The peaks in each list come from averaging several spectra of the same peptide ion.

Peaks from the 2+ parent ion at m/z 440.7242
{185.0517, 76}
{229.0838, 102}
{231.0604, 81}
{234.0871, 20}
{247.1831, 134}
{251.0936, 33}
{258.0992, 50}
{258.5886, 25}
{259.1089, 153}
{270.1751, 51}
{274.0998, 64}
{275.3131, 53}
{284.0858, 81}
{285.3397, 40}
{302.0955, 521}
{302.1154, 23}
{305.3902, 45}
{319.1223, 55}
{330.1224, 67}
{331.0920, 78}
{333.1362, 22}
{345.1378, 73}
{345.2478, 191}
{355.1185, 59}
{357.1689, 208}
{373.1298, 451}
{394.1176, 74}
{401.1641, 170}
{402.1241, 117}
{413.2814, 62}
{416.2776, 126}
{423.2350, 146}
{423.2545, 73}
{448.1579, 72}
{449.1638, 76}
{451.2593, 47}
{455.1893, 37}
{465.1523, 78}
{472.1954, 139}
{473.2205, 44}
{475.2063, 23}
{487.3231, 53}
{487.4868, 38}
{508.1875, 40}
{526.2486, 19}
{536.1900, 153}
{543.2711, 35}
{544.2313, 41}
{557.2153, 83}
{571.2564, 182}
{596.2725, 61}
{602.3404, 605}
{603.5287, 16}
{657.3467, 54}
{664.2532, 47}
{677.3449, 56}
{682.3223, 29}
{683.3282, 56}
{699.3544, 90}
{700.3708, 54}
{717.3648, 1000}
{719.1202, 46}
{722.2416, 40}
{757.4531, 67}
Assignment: YDDAAVVK, firm
Modifications: none; Elemental formula: C39H61N9O14; Calculated mass: 879.4338 Da; Matched intensity: 53%; Residues the ladder does not order: V6-K8
Assigned peaks:
* 258.0992 = internal-DAA
* 270.1751 = internal-AVV
* 302.0955 = internal-DDA
* 345.2478 = y3
* 357.1689 = internal-DAAV
* 373.1298 = internal-DDAA
* 394.1176 = b3
* 416.2776 = y4
* 465.1523 = b4
* 508.1875 = a5
* 536.1900 = b5
* 602.3404 = y6
* 699.3544 = y7-18
* 717.3648 = y7

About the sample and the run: The specimen is from Zea mays. For these spectra the fragmentation method was CID.